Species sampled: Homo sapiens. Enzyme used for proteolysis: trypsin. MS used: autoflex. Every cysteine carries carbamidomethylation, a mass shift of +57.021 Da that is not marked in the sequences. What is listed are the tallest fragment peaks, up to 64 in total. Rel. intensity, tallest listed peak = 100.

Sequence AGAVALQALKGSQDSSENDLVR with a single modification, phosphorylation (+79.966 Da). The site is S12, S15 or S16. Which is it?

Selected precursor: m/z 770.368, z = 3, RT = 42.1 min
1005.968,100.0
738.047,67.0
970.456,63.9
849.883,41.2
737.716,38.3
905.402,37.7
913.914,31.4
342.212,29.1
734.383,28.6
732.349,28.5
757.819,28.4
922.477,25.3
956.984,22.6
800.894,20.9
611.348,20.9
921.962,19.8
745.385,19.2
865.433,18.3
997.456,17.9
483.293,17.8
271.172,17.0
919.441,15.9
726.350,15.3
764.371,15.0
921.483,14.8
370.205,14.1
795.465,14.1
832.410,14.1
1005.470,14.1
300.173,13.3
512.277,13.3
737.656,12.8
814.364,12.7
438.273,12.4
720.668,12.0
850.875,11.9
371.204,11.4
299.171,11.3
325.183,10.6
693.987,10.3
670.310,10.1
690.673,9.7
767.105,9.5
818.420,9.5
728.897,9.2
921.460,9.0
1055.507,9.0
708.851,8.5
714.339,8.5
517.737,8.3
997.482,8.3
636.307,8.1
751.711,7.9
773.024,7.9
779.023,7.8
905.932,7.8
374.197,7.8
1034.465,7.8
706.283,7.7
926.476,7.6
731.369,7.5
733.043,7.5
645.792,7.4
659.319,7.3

The site is S12, and the peptide is written AGAVALQALKGS(+79.97)QDSSENDLVR. y9(2+) at 517.737, y8 at 919.441 and y9 at 1034.465 will fit S12 but will not fit S15. The fragment evidence, y9(2+) at 517.737, y7 at 832.410 and y8 at 919.441, agrees with S12 but not with S16.

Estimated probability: 0.99
Fragment matches: 1005.97 = y18(2+); 738.05 = p-H3PO4(3+) M+1; 970.46 = y17(2+); 849.88 = y15(2+); 737.72 = p-H3PO4(3+); 905.40 = y16-NH3(2+); 913.91 = y16(2+); 342.21 = a5; 757.82 = y13(2+); 956.98 = y18-H3PO4(2+); 800.89 = y15-H3PO4(2+); 611.35 = b7; 921.96 = y17-H3PO4(2+) M+1; 745.39 = y6; 997.46 = y18-NH3(2+); 483.29 = b6; 919.44 = y8; 764.37 = p-H2O(3+); 370.21 = b5; 795.47 = b9; 832.41 = y7; 814.36 = y14(2+); 299.17 = b4; 921.46 = y17-H3PO4(2+); 1055.51 = y19(2+); 517.74 = y9(2+); 1034.47 = y9